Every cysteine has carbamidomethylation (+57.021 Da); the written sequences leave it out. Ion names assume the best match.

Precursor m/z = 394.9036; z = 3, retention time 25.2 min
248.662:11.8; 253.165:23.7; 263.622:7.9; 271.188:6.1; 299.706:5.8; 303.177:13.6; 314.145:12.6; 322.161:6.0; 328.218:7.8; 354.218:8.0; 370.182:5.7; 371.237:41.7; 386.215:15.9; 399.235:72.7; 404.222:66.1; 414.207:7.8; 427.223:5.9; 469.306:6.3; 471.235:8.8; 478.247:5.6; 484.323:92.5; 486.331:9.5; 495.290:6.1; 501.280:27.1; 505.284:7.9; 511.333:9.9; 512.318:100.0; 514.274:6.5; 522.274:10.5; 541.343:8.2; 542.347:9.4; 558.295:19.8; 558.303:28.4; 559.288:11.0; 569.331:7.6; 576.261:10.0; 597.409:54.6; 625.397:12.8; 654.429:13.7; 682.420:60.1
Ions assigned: 253.165: b2-NH3+ | 303.177: y3+ | 371.237: a3+ | 386.215: y4-H2O+ | 399.235: b3+ | 404.222: y4+ | 484.323: a4+ | 495.290: b4-NH3+ | 501.280: y5+ | 512.318: b4+ | 558.303: y6+ | 597.409: a5+ | 625.397: b5+ | 654.429: a6+ | 682.420: b6+
Suggested sequence: LRELIGPTAGR
How sure: 99%
PTMs: none; Chemical formula: C51H91N17O15; Calculated mass: 1181.6881 Da; Error: +0.8 ppm; Bonds covered: 6 of 10; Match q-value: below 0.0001; Source protein: Argininosuccinate lyase (argH, Q9A683); Protein positions: 89-99; Organism: Caulobacter vibrioides; Order taken from the database: L1-E3, A9-R11

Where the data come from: The analysed material came from Caulobacter vibrioides NA1000. Sample conditions: strain: NA1000; material: whole cells. Proteins were proteolysed with trypsin. Instrument for these spectra: timsTOF Pro.